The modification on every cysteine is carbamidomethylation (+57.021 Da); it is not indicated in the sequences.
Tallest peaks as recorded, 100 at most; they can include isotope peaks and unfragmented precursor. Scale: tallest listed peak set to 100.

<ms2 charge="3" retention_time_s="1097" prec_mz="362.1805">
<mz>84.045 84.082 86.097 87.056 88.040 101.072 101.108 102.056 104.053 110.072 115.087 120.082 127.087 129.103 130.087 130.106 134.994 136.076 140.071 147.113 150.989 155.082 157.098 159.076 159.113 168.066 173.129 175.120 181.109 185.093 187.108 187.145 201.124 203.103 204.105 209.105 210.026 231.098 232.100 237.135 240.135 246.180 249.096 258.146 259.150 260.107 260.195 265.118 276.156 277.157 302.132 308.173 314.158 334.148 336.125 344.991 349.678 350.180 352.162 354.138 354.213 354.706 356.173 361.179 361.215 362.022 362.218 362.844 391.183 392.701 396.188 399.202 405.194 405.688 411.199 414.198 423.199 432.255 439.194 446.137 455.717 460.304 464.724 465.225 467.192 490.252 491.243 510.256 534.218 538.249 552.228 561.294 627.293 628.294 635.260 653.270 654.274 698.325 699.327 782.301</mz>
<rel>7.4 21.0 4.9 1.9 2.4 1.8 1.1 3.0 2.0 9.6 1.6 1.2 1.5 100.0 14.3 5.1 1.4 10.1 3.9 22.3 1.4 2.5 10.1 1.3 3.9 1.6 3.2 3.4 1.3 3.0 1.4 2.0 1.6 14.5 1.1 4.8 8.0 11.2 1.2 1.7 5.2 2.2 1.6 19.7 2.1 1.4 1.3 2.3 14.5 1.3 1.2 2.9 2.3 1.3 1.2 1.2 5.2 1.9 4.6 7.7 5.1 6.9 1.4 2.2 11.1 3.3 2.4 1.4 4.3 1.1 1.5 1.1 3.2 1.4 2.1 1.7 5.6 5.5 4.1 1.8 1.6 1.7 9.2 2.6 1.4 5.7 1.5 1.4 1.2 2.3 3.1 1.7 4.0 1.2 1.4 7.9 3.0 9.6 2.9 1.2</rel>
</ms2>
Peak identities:
147.113,y1
276.156,y2
391.183,y3
490.252,y4
314.158,y5²⁺
349.678,y6²⁺
414.198,y7²⁺
464.724,y8²⁺
157.098,b2
258.146,b3
405.194,b8²⁺
130.087,y1-NH3
405.688,y7-NH3²⁺
455.717,y8-H2O²⁺
240.135,b3-H2O
396.188,b8-H2O²⁺
129.103,a2
356.173,parent-H2O³⁺
173.129,internal VT-CO
181.109,internal AH-CO
201.124,internal VT
203.103,internal TE-CO
209.105,internal AH
231.098,internal TE
237.135,internal HV
308.173,internal AHV
352.162,internal HVD
423.199,internal AHVD
439.194,internal TEAH
84.045,immonium E-H2O
84.082,immonium K-NH3
88.040,immonium D
101.108,immonium K
102.056,immonium E
110.072,immonium H
130.106,a2 isotope
204.105,internal TE-CO isotope
232.100,internal TE isotope
259.150,b3 isotope
277.157,y2 isotope
350.180,y6²⁺ isotope
465.225,y8²⁺ isotope
Hits:
1. GVTEAHVDQ(deam)K: very high, 99%
Mods: deamidation on Q9
Formula: C45H73N13O18
Backbone bonds with an ion: 8 of 9
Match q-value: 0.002
Protein: Glutamine amidotransferase-like class 1 domain-containing protein 3, mitochondrial (Gatd3, Q9D172)
Residues: 222-231
Protein's organism: Mus musculus
Order not fixed by the main ion series: G1-V2

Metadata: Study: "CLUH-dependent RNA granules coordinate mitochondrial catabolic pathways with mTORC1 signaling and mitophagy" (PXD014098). Organism: Mus musculus. The sample: material: primary hepatocytes; genotype: liver-specific Cluh knockout. The protease used was trypsin. Instrument: Q Exactive, HCD.